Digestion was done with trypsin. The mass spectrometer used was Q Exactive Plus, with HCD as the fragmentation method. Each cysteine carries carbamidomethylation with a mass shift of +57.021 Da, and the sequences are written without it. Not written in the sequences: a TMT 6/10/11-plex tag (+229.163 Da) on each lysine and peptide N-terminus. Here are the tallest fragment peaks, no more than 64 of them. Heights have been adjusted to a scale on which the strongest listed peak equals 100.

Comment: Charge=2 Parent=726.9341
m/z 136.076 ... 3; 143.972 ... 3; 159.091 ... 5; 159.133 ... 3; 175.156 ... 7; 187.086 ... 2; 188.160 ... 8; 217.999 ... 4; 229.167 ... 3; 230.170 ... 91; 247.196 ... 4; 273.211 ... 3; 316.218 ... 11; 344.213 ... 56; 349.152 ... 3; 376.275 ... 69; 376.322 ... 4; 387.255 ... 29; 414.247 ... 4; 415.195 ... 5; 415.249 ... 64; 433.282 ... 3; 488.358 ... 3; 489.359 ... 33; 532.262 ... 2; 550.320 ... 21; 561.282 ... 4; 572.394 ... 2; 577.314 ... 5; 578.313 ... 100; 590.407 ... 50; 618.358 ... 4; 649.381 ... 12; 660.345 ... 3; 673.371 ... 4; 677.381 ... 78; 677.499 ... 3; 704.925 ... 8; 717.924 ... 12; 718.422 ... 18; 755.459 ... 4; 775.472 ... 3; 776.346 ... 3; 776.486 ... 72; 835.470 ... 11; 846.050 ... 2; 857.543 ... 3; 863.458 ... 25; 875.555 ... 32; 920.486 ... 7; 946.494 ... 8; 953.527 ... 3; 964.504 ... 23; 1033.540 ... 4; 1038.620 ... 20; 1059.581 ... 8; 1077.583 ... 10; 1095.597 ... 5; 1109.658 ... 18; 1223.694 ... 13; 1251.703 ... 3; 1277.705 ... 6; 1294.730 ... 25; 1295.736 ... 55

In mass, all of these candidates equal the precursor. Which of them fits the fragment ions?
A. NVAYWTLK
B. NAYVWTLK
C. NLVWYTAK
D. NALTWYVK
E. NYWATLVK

Option B, NAYVWTLK.

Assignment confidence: 99%
Fragment ions: y1+ (376.275); y2+ (489.359); y3+ (590.407); y4+ (776.486); y5+ (875.555); y6+ (1038.620); y7+ (1109.658); b1+ (344.213); b2+ (415.249); b3+ (578.313); b4+ (677.381); b5+ (863.458); b6+ (964.504); b7+ (1077.583); y3-H2O+ (572.394); y5-H2O+ (857.543); b3-NH3+ (561.282); b6-H2O+ (946.494); b7-H2O+ (1059.581); a1+ (316.218); a2+ (387.255); a3+ (550.320); a5+ (835.470); precursor-H2O++ (717.924); precursor-NH3++ (718.422); Imm-Y (136.076); Imm-W (159.091); whole tag (230.170)